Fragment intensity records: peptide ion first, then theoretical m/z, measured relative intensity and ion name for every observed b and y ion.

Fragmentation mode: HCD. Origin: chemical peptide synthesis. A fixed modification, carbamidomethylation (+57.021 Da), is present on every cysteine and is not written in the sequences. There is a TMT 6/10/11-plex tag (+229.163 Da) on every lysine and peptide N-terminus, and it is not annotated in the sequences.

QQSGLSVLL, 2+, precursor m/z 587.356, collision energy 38
132.102 7 y1
245.186 34 y2
358.229 11 b1
486.287 20 b2
573.319 26 b3
630.341 48 b4
743.425 36 b5
830.457 100 b6
929.525 43 b7
1042.609 3 b8

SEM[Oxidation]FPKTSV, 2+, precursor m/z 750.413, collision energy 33
205.118 1 y2
317.202 34 b1
380.742 2 y5^2
446.245 61 b2
454.276 1 y6^2
593.280 20 b3
597.833 30 b6^2
648.357 42 b7^2
663.424 8 y4
691.873 30 b8^2
740.349 33 b4
760.477 100 y5
907.545 20 y6
1054.580 9 y7
1183.623 5 y8

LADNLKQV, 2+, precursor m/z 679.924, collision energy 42
343.254 77 b1
414.291 37 b2
529.318 100 b3
557.355 32 b6^2
603.403 40 y3
621.385 15 b7^2
643.361 65 b4
716.487 13 y4
756.445 34 b5
830.530 32 y5
945.557 12 y6
1016.594 23 y7

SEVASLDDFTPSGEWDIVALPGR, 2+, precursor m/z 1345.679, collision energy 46
175.119 23 y1
232.140 2 y2
317.202 36 b1
329.193 33 y3
442.277 7 y4
446.245 100 b2
513.314 8 y5
545.313 39 b3
612.383 5 y6
616.350 27 b4
703.382 16 b5
725.467 22 y7
816.466 2 b6
840.494 2 y8
931.493 7 b7
1026.573 3 y9
1046.520 14 b8
1193.589 2 b9
1396.722 2 y13

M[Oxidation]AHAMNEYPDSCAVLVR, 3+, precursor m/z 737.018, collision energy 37
175.119 33 y1
274.187 6 y2
293.154 63 b3^2
328.673 43 b4^2
359.207 2 y6^2
377.206 4 b1
387.271 8 y3
394.193 26 b5^2
448.243 8 b2
451.215 42 b6^2
486.340 10 y4
508.763 6 y9^2
515.736 31 b7^2
557.377 10 y5
585.302 16 b3
597.268 2 b8^2
656.339 11 b4
717.408 9 y6
787.379 5 b5
804.440 63 y7
901.422 3 b6
919.467 26 y8
1016.519 100 y9
1030.465 12 b7
1179.583 13 y10
1308.625 3 y11
1422.668 4 y12

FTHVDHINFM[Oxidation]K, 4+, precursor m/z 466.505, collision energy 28
262.159 8 y2^2
308.176 17 b3^2
322.838 5 b6^3
335.693 25 y3^2
357.710 3 b4^2
360.533 3 b7^3
376.276 88 y1
377.239 3 b1
383.869 4 y7^3
392.715 4 y4^2
398.547 76 b8^3
415.224 14 b5^2
447.570 13 b9^3
449.257 2 y5^2
462.578 2 y9^3
478.286 16 b2
483.753 100 b6^2
496.582 3 b10^3
517.786 3 y6^2
523.311 31 y2
540.295 19 b7^2
575.300 6 y7^2
597.317 53 b8^2
615.345 10 b3
624.834 8 y8^2
670.380 14 y3
670.851 11 b9^2
714.414 5 b4
784.422 4 y4
829.441 12 b5
966.500 1 b6

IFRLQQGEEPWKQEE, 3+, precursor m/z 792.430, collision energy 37
148.060 31 y1
323.716 25 b3^2
343.254 61 b1
380.258 5 b4^2
405.162 9 y3
444.287 14 b5^2
490.323 26 b2
508.316 9 b6^2
523.279 16 y6^2
536.827 9 b7^2
601.348 61 b8^2
646.424 11 b3
665.869 62 b9^2
759.508 12 b4
762.419 75 y4
807.435 12 b11^2
887.566 14 b5
948.499 27 y5
1045.552 100 y6
1201.689 21 b8
1330.732 30 b9
1360.658 9 y9
1613.864 6 b11